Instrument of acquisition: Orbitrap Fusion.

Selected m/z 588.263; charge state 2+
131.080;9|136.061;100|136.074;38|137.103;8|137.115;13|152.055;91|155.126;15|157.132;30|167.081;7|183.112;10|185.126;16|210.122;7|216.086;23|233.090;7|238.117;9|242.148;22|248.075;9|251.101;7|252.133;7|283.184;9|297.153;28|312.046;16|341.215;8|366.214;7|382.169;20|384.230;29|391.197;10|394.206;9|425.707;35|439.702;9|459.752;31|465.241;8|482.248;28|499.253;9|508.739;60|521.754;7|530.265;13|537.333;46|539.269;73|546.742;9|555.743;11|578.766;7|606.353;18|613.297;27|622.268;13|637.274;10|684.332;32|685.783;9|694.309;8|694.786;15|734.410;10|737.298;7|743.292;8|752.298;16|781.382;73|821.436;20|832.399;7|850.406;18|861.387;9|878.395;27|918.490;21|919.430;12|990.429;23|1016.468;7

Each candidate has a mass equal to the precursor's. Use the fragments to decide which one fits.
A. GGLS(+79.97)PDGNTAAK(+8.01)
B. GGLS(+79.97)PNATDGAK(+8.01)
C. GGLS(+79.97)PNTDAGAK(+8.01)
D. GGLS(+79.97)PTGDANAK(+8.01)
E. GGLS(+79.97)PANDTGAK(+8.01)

E

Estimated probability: 99%
Matched peaks:
| m/z | ion |
|---|---|
| 137.115 | y1-18 |
| 155.126 | y1 |
| 210.122 | b3-18 |
| 283.184 | y3 |
| 297.153 | b4-98 |
| 366.214 | y4-18 |
| 384.230 | y4 |
| 391.197 | y8(2+) |
| 394.206 | b5-98 |
| 425.707 | y9-98(2+) |
| 465.241 | b6-98 |
| 499.253 | y5 |
| 539.269 | precursor-98(2+) |
| 613.297 | y6 |
| 684.332 | y7 |
| 694.309 | b8-98 |
| 781.382 | y8 |
| 850.406 | y9-98 |